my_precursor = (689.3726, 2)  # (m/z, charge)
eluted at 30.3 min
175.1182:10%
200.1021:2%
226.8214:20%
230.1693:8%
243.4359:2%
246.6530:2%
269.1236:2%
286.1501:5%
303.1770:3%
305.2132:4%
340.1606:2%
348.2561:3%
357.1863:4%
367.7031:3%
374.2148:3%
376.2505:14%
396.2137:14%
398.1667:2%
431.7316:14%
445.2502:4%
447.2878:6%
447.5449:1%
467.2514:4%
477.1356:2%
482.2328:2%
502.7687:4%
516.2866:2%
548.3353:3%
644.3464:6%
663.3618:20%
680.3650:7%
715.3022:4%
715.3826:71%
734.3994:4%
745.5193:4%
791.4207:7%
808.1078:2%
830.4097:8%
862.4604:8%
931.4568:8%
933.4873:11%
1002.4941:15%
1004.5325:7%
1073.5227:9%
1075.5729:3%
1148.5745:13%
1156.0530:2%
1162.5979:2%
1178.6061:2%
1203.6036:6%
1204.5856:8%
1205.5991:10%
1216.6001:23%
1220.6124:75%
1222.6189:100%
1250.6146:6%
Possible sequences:
* (tmtpro)-AATDAGAAAAQR (very high, 99%)
Modifications: a TMTpro tag on the N-terminus
Chemical formula: C50[13C]7H97N17[15N]2O20
Calculated monoisotopic mass: 1376.7333 Da
Mass error: -1.9 ppm
Backbone bonds with an ion: 11 of 11
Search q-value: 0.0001
Annotation: 175.1182 (y1 +R); 303.1770 (y2 +Q); 374.2148 (y3 +A); 445.2502 (y4 +A); 516.2866 (y5 +A); 644.3464 (y7 +GA); 715.3826 (y8 +A); 830.4097 (y9 +D); 931.4568 (y10 +T); 1002.4941 (y11 +A); 376.2505 (b1 +(tmtpro)-A); 447.2878 (b2 +A); 548.3353 (b3 +T); 663.3618 (b4 +D); 734.3994 (b5 +A); 791.4207 (b6 +G); 862.4604 (b7 +A); 933.4873 (b8 +A); 1004.5325 (b9 +A); 1075.5729 (b10 +A); 286.1501 (y2-NH3); 357.1863 (y3-NH3); 348.2561 (a1); 680.3650 (parent-H2O 2+); 200.1021 (internal AGA); 305.2132 (cleaved tag)

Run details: The protein sample was treated with trypsin for digestion. Instrument used: Orbitrap Fusion Lumos.